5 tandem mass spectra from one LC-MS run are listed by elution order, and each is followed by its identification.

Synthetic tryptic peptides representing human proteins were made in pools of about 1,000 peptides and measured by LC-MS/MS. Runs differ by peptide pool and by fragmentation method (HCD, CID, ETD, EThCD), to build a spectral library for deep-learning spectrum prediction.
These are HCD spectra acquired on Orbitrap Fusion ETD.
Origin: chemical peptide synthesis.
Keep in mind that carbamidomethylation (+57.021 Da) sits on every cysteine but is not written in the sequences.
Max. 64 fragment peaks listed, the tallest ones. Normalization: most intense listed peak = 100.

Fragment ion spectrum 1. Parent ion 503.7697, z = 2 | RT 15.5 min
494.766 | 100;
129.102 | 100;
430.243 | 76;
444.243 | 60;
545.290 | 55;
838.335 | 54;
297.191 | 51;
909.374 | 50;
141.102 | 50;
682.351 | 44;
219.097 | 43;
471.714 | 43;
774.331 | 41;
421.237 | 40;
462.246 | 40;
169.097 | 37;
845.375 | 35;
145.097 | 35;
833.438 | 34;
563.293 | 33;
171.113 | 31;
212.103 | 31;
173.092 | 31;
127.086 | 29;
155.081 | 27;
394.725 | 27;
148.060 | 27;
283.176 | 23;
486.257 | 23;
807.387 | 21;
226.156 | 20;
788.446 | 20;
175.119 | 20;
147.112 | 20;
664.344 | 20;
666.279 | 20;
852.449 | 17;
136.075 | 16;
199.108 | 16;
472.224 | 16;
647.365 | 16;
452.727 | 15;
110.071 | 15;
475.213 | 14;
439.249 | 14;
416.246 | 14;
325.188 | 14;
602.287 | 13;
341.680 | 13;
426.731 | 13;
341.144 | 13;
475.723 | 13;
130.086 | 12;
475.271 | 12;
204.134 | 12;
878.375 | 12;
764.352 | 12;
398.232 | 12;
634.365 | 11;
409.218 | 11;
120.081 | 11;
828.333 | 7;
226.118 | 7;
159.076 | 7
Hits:
* GPGLHTPKAE (0.99)
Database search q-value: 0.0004
Ions assigned: [(110.07, "Imm-H"), (127.09, "a2"), (148.06, "y1"), (155.08, "b2"), (171.11, "int. GL"), (199.11, "int. TP"), (212.10, "b3"), (219.10, "y2"), (226.16, "int. PK"), (297.19, "a4"), (325.19, "b4"), (341.68, "y6++"), (394.73, "b8++"), (409.22, "int. GLHT"), (421.24, "b9-H2O++"), (426.73, "y8++"), (430.24, "b9++"), (444.24, "y4"), (462.25, "b5"), (494.77, "precursor-H2O++"), (545.29, "y5"), (563.29, "b6"), (664.34, "y6-H2O"), (682.35, "y6"), (788.45, "b8"), (852.45, "y8")]

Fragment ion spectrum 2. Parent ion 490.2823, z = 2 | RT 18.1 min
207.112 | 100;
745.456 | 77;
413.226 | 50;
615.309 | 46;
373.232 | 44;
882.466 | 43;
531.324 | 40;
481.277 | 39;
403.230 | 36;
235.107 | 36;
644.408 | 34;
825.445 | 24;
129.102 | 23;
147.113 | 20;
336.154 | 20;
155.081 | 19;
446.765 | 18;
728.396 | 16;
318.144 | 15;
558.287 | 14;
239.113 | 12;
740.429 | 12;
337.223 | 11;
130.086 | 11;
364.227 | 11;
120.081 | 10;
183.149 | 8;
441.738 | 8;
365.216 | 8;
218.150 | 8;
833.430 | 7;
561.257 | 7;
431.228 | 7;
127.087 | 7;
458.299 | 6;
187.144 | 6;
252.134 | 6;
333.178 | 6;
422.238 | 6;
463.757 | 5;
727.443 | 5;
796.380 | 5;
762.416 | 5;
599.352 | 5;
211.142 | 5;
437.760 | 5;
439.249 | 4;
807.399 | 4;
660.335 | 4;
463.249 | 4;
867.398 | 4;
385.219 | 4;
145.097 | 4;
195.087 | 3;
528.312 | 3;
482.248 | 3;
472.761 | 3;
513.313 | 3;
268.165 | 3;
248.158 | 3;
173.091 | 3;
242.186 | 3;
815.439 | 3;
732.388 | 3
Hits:
* PGLPGPKGEK (0.90)
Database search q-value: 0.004
Ions assigned: [(127.09, "a2"), (129.10, "y1-H2O"), (130.09, "y1-NH3"), (147.11, "y1"), (155.08, "b2"), (268.17, "b3"), (333.18, "y3"), (337.22, "a4"), (365.22, "b4"), (422.24, "b5"), (481.28, "precursor-H2O++"), (815.44, "b9-H2O")]

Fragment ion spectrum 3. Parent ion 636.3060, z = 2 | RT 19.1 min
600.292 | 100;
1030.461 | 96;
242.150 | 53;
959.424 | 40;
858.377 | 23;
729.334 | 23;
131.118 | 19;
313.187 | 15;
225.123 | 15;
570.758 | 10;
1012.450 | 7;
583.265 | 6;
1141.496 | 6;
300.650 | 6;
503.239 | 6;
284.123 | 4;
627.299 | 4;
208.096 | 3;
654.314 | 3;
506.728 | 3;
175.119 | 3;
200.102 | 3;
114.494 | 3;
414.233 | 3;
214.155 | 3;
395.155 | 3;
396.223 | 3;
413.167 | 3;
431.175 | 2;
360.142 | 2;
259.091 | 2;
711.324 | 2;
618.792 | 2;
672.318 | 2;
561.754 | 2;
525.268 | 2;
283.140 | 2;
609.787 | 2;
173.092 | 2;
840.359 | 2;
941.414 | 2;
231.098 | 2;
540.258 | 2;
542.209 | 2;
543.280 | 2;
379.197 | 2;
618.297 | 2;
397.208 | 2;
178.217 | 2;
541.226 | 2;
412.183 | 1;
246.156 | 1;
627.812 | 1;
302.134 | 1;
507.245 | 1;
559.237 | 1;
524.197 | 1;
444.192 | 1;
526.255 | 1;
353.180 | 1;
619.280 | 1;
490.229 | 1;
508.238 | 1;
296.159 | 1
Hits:
* LQATEEPRPCA (0.99)
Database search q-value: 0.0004
Ions assigned: [(173.09, "int. AT"), (200.10, "int. QA"), (214.16, "a2"), (225.12, "b2-NH3"), (231.10, "int. TE"), (242.15, "b2"), (259.09, "int. EE"), (284.12, "int. ATE-H2O"), (296.16, "b3-NH3"), (300.65, "y5++"), (302.13, "int. ATE"), (313.19, "b3"), (360.14, "int. TEE"), (396.22, "b4-H2O"), (397.21, "b4-NH3"), (414.23, "b4"), (431.18, "int. ATEE"), (503.24, "y4"), (506.73, "y9-H2O++"), (525.27, "b5-H2O"), (526.26, "b5-NH3"), (543.28, "b5"), (570.76, "y10-H2O++"), (583.27, "y5-NH3"), (600.29, "y5"), (627.30, "precursor-H2O++"), (627.81, "precursor-H2O++ isotope"), (654.31, "b6-H2O"), (672.32, "b6"), (711.32, "y6-H2O"), (729.33, "y6"), (840.36, "y7-H2O"), (858.38, "y7"), (941.41, "y8-H2O"), (959.42, "y8"), (1012.45, "y9-H2O"), (1030.46, "y9"), (1141.50, "y10-NH3")]

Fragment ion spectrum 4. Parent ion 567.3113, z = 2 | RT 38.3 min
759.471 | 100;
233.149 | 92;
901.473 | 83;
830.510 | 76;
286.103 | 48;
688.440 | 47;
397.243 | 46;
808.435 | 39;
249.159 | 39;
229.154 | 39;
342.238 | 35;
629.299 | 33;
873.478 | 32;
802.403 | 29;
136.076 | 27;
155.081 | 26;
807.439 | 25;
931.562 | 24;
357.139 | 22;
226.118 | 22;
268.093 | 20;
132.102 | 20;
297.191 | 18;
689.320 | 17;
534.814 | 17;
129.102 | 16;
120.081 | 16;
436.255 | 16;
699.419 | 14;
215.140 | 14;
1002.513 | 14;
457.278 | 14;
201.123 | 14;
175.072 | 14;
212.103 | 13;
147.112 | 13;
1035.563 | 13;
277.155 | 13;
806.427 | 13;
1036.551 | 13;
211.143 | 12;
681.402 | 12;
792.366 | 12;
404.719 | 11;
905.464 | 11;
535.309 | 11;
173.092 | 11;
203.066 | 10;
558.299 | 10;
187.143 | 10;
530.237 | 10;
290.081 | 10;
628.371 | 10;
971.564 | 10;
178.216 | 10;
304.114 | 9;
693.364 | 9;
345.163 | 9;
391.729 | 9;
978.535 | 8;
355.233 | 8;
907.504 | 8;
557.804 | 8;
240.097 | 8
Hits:
* DSTAASRLVTL (0.99)
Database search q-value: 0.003
Ions assigned: [(132.10, "y1"), (155.08, "int. TA-H2O"), (173.09, "int. TA"), (175.07, "a2"), (201.12, "int. VT"), (203.07, "b2"), (215.14, "y2-H2O"), (233.15, "y2"), (286.10, "b3-H2O"), (304.11, "b3"), (345.16, "b7++"), (357.14, "b4-H2O"), (457.28, "y9-H2O++"), (558.30, "precursor-H2O++"), (688.44, "y6"), (689.32, "b7"), (759.47, "y7"), (802.40, "b8"), (830.51, "y8"), (873.48, "a9"), (901.47, "b9"), (931.56, "y9"), (1002.51, "b10")]

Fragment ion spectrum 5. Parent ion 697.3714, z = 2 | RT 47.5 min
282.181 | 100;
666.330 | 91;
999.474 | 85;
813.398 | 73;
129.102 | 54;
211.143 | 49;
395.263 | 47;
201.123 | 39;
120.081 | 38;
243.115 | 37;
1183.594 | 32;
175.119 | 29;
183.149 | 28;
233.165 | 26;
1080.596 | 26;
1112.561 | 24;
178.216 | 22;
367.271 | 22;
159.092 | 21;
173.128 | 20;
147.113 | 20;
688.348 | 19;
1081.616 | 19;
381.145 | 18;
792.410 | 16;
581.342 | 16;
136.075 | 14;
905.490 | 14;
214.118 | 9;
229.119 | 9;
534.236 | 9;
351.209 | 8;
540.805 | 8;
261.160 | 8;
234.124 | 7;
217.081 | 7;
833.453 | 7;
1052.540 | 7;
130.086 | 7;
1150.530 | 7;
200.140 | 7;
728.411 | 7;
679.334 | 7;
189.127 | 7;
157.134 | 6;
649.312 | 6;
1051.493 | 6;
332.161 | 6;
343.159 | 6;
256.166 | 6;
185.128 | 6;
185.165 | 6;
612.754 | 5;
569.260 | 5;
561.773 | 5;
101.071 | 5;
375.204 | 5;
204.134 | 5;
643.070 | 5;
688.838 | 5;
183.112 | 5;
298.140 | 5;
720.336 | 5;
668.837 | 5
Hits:
* [Delta:H(2)C(2)]-LAALWFPEHQR (0.85)
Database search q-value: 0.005
Ions assigned: [(101.07, "Imm-Q"), (120.08, "Imm-F"), (157.13, "int. AL-CO"), (159.09, "Imm-W"), (175.12, "y1"), (183.15, "a2"), (185.13, "int. AL"), (211.14, "b2"), (256.17, "int. AAL"), (282.18, "b3"), (367.27, "a4"), (395.26, "b4"), (581.34, "b5"), (666.33, "y5"), (728.41, "b6"), (813.40, "y6"), (999.47, "y7"), (1112.56, "y8"), (1183.59, "y9")]